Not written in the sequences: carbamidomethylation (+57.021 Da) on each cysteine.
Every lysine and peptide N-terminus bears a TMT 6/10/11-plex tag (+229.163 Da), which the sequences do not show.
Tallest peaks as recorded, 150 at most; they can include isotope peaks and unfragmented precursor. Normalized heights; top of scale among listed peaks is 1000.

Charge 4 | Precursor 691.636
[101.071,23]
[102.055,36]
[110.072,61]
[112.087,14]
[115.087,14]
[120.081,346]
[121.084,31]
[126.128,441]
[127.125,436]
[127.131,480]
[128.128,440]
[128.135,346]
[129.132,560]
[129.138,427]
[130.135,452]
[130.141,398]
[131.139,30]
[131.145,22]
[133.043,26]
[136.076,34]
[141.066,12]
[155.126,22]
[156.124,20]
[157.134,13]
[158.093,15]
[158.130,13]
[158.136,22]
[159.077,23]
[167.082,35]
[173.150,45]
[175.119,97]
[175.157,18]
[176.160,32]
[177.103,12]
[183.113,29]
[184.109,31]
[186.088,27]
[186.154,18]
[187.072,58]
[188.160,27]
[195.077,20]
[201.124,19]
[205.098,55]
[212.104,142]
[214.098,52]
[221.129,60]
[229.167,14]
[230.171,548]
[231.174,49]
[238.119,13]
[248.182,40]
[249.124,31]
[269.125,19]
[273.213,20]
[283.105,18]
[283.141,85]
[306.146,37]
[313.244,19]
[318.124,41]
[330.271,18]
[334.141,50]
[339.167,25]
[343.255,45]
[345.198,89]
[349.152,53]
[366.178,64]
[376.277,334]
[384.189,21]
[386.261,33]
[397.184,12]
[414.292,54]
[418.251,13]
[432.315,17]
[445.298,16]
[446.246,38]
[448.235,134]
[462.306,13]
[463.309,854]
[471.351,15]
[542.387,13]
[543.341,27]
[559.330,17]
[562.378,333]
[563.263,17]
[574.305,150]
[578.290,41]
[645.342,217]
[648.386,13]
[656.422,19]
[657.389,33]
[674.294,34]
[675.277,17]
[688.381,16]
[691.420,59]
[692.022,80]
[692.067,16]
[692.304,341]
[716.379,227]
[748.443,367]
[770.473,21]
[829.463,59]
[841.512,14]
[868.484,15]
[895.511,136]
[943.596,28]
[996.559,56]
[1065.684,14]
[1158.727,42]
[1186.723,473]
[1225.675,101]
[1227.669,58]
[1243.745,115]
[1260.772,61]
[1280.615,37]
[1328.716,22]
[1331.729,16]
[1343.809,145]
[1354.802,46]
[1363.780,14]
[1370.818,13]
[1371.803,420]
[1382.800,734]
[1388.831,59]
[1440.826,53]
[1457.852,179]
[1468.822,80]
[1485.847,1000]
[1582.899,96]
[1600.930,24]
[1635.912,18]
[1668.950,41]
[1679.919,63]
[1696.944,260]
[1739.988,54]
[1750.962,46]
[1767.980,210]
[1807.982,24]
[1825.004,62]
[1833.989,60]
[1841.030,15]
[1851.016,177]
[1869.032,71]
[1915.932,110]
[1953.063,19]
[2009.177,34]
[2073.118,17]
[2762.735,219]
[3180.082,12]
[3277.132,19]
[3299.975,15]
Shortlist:
1. DTQAAIKGQNPNATFGEVSK: very high
Elemental formula: C112[13C]12H202N29[15N]3O38
Cleavages seen: 19 of 19
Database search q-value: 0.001
Measured neutral mass: 2762.515 Da
Stretches of unproven order: none
Fragment matches:
mz,ion
101.071,immonium Q
102.055,immonium E
120.081,immonium F
121.084,immonium F 13C
126.128,tag reporter
127.125,tag reporter
127.131,tag reporter
128.128,tag reporter
128.135,tag reporter
129.132,tag reporter
129.138,tag reporter
130.135,tag reporter
130.141,tag reporter
131.139,tag reporter
131.145,tag reporter
158.093,int GQ-28
159.077,int GE-28
177.103,int FG-28
184.109,int NP-28
186.088,int GQ
187.072,int GE
205.098,int FG
212.104,int NP
221.129,int TF-28
230.171,cleaved tag
231.174,cleaved tag 13C
249.124,int TF
283.141,int PNA
306.146,int TFG
334.141,int FGE
345.198,b1
376.277,y1
384.189,int PNAT
397.184,int GQNP
418.251,a2
445.298,y2-18
446.246,b2
463.309,y2
471.351,int IK
542.387,int AIK
562.378,y3
574.305,b3
645.342,b4
657.389,int KGQN
688.381,a5
716.379,b5
748.443,y5
829.463,b6
895.511,y6
996.559,y7
1158.727,a7
1186.723,b7
1243.745,b8
1343.809,a9
1371.803,b9
1457.852,a10
1468.822,b10-17
1485.847,b10
1582.899,b11
1668.950,a12
1679.919,b12-17
1696.944,b12
1739.988,a13
1750.962,b13-17
1767.980,b13
1841.030,a14
1851.016,b14-18
1869.032,b14
2073.118,b16

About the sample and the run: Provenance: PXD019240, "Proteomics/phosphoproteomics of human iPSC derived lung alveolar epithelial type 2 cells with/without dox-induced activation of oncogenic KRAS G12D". Sample from Homo sapiens. Conditions of this sample: strain: iPSC line with NKX2-1 GFP and SFTPC tdTomato reporters; material: iPSC-derived alveolar epithelial type 2 cells; genotype: doxycycline-inducible KRAS G12D in AAVS1; extract: whole proteome; tmt mix: doxycycline vs vehicle. Enzyme used for proteolysis: trypsin. Instrument = Q Exactive HF-X. The peak lists were processed by MaxQuant, which moves fragments of known charge to their 1+ m/z.